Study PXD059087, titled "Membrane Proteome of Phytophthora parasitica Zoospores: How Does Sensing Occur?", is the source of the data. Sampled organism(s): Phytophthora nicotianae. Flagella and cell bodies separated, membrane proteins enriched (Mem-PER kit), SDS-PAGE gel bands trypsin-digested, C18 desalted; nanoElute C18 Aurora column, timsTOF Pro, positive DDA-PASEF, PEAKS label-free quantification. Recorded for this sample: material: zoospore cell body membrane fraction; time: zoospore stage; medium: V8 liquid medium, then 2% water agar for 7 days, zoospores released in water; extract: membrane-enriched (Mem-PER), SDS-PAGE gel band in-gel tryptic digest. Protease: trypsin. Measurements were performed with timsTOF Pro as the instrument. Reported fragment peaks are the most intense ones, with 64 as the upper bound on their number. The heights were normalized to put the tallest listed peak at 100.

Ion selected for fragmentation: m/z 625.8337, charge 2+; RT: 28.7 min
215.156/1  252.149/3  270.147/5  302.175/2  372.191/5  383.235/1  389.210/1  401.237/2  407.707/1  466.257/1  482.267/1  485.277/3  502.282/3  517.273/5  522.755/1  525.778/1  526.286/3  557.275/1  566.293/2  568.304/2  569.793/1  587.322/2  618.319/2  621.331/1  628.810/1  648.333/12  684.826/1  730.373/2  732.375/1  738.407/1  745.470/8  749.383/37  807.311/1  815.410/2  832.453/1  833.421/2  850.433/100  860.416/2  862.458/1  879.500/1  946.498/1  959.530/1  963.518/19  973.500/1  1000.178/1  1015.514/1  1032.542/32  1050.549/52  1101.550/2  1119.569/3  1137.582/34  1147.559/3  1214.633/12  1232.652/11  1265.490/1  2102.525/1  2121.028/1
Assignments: y4 (372.191), y5 +L (485.277), y6 +Y (648.333), y7 +T (749.383), y8 +T (850.433), y9 +I (963.518), y9++ (482.267), y10 +S (1050.549), y10++ (525.778), y11 +S (1137.582), b4 (401.237), b5 +T (502.282), y9-NH3 (946.498), y10-H2O (1032.542), y10-NH3++ (517.273), y11-H2O (1119.569), b3-H2O (270.147), b4-H2O (383.235)
Sequence: LSSITTYLAD(-h2o)GK
Reliability: fairly high
Error: -2.1 ppm
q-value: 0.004
Residues whose order the peaks leave open: A9-K12